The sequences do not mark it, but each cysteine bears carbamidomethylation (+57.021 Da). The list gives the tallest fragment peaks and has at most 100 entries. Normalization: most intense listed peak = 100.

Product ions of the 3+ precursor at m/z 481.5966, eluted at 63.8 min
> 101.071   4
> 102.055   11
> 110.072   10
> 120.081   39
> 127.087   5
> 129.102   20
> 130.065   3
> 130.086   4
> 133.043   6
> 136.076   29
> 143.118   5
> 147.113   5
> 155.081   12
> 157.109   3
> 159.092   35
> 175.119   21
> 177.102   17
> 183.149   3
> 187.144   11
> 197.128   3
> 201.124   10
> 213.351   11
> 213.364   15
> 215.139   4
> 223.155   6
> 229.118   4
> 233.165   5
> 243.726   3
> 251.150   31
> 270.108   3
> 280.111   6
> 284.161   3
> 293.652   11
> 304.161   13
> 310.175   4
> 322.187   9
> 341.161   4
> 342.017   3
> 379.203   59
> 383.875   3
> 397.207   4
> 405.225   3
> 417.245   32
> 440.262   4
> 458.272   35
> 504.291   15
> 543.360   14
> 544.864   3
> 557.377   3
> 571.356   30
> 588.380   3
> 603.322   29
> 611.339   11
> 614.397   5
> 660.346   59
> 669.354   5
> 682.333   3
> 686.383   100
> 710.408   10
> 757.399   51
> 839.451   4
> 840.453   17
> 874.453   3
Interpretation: RLTSLDPGWLER (near certain, 99%)
Elemental formula: C64H103N19O19; Monoisotopic mass: 1441.7678 Da; Precursor error: +0.1 ppm; Bonds covered: 8 of 11; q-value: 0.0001; Protein: ATP-dependent DNA helicase Q4 (Recql4, Q75NR7); Protein positions: 183-194; Protein's organism: Mus musculus; Neutral mass: 1441.768 Da; Order not fixed by the main ion series: R1-S4
Identified fragments: 686.383 -> b6; 379.203 -> y6²⁺; 660.346 -> y5; 757.399 -> y6; 458.272 -> b4; 159.092 -> immonium W; 417.245 -> y3; 571.356 -> b5; 603.322 -> y4; 175.119 -> y1; 840.453 -> b8; 543.360 -> a5; 304.161 -> y2; 155.081 -> int PG; 187.144 -> int LT-CO; 293.652 -> y4-NH3²⁺; 102.055 -> immonium E; 201.124 -> int SL; 669.354 -> b6-NH3; 127.087 -> b2-NH3²⁺; 229.118 -> int LD; 341.161 -> int PGW; 440.262 -> b4-H2O; 215.139 -> int LT; 157.109 -> y1-H2O; 197.128 -> int LT-H2O; 270.108 -> int DPG
Another precursor seems to contribute: HIPGVVEVTLSYK, charge 3, m/z 481.27; its peaks: 147.113 -> y1; 251.150 -> b2; 310.175 -> y2; 397.207 -> y3; 405.225 -> b4; 504.291 -> b5; 611.339 -> y5; 710.408 -> y6; 839.451 -> y7

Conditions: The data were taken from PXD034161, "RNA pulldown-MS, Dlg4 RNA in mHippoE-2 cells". The material is from Mus musculus. The enzyme used for digestion was trypsin. Measured on Q Exactive HF.